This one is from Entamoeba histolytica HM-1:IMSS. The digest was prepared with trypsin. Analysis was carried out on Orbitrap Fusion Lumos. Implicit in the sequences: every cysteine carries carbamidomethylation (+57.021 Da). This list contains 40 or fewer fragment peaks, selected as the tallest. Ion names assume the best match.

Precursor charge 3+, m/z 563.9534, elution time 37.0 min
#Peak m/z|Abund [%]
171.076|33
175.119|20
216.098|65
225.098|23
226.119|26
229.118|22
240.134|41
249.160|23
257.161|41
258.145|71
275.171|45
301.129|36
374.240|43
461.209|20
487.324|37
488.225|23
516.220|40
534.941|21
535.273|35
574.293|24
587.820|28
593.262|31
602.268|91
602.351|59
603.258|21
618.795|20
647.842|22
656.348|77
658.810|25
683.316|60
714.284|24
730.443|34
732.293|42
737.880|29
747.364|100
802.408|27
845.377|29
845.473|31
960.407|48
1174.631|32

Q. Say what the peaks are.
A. b3 216.098 | int. HS 225.098 | int. LD 229.118 | y2-H2O 257.161 | y2-NH3 258.145 | y2 275.171 | int. YH 301.129 | y3 374.240 | y4 487.324 | a5 488.225 | b5 516.220 | y14+++ 534.941 | y14+++ isotope 535.273 | y10++ 587.820 | b11-H2O++ 593.262 | b11++ 602.268 | y5 602.351 | b6 603.258 | y11-NH3++ 647.842 | y11++ 656.348 | b12++ 658.810 | b7-H2O 714.284 | y6 730.443 | b7 732.293 | y12++ 737.880 | b8 845.377 | y7 845.473 | b9 960.407 | y10 1174.631

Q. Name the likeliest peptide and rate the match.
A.
#1 SGAYHSELDKDIVQK | 99%